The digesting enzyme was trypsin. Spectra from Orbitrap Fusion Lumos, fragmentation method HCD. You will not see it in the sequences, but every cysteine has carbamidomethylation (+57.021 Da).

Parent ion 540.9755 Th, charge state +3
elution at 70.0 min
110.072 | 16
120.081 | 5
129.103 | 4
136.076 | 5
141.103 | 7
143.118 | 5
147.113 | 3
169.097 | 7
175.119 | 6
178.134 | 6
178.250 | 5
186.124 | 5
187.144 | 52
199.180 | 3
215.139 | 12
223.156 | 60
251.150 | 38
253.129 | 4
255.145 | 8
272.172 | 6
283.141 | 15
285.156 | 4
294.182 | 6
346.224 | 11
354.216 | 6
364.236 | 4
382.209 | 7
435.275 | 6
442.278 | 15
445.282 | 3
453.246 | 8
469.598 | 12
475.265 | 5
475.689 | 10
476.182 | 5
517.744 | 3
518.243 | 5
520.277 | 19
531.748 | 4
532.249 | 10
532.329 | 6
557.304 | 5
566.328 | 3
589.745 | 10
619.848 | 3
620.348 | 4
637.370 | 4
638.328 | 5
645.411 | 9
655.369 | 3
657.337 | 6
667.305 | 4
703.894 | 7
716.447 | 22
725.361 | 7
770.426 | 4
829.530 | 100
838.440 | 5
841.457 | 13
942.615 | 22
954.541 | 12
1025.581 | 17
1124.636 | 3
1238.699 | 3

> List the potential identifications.
TLPANVAIALHPEFK
Confidence in the match: very high

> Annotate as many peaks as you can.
{"110.072": "imm. H", "120.081": "imm. F", "129.103": "y1-H2O", "147.113": "y1", "187.144": "a2", "215.139": "b2", "283.141": "int. PAN", "285.156": "int. ANV", "294.182": "y2", "382.209": "int. PANV", "435.275": "int. IALH", "453.246": "int. PANVA", "469.598": "y13^3", "520.277": "y4", "566.328": "int. PANVAI", "619.848": "y11^2", "620.348": "y11^2 13C", "655.369": "y12^2", "657.337": "y5", "703.894": "y13^2", "770.426": "y6", "841.457": "y7", "954.541": "y8", "1025.581": "y9", "1238.699": "y11"}